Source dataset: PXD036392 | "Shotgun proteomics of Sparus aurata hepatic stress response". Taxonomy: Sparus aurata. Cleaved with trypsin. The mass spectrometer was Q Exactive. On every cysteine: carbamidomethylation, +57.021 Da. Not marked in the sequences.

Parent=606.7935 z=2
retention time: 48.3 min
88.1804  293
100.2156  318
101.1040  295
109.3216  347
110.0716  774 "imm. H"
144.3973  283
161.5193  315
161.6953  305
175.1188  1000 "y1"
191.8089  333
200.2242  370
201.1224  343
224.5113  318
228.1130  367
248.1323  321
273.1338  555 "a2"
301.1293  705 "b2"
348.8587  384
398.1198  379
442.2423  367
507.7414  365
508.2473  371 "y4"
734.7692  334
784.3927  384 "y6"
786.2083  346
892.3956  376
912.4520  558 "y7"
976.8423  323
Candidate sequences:
1. YHQLYAFDR | 0.98
Modifications: none; Elemental formula: C57H77N15O15; Theoretical neutral mass: 1211.5724 Da; Error: +0.1 ppm; Share of listed intensity explained: 38%; Backbone bonds with an ion: 4 of 8; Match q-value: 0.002; Species: Sparus aurata; Neutral mass: 1211.572 Da